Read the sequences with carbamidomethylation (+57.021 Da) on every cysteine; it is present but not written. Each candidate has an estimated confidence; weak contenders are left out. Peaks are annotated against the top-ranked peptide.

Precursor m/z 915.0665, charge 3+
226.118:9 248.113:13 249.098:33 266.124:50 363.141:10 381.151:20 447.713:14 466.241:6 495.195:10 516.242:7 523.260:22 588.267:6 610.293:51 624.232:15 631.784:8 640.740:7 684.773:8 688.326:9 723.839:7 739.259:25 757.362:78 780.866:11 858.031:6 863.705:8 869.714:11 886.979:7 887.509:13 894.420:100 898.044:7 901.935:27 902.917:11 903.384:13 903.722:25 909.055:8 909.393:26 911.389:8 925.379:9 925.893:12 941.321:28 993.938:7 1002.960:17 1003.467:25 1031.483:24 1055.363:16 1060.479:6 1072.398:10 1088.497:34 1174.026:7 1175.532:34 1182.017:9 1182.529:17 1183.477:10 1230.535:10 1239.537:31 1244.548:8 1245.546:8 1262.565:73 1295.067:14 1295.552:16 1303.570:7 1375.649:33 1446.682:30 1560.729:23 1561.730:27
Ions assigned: 466.241 y4; 523.260 y5 +G; 610.293 y6 +S; 757.362 y7 +F; 894.420 y8 +H; 447.713 y8 2+; 1031.483 y9 +H; 516.242 y9 2+; 1088.497 y10 +G; 1175.532 y11 +S; 588.267 y11 2+; 1262.565 y12 +S; 631.784 y12 2+; 1375.649 y13 +L; 688.326 y13 2+; 1446.682 y14 +A; 723.839 y14 2+; 1560.729 y15 +N; 780.866 y15 2+; 901.935 y17 2+ +NK; 1002.960 y19 2+ +SD; 1060.479 y20 2+ +D; 1182.017 y22 2+ +NE; 1239.537 y23 2+ +D; 1303.570 y24 2+ +Q; 266.124 b2 +HQ; 381.151 b3 +D; 495.195 b4 +N; 624.232 b5 +E; 739.259 b6 +D; 941.321 b8 +SD; 1055.363 b9 +N; 684.773 b12 2+ +KNA; 925.379 b17 2+; 1244.548 y12-H2O; 1245.546 y12-NH3; 1230.535 y23-H2O 2+; 248.113 b2-H2O; 249.098 b2-NH3; 363.141 b3-H2O; 640.740 b11-NH3 2+; 909.055 p-H2O 3+; 909.393 p-NH3 3+; 1003.467 y19 2+ isotope; 1182.529 y22 2+ isotope; 1561.730 y15 isotope
Possible sequences:
1) HQDNEDSDNKNALSSGHHFSGSFGR (99%)
Modifications: none; Molecular formula: C112H163N39O43; Calculated mass: 2742.1767 Da; Share of listed intensity explained: 84%; Bond coverage: 20 of 24; Protein match: Apextrin C-terminal domain-containing protein (MEDL_66263, A0A8S3VEZ4); Measured neutral mass: 2742.178 Da; Order not fixed by the main ion series: S7-D8, S22-R25

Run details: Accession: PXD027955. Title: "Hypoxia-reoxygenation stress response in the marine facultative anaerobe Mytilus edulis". The sample is from Mytilus edulis. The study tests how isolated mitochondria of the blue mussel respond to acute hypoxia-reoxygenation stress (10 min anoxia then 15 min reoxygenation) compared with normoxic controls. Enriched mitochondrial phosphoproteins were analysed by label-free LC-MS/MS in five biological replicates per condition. Peptides were produced with trypsin as the protease. Data were collected on Q Exactive.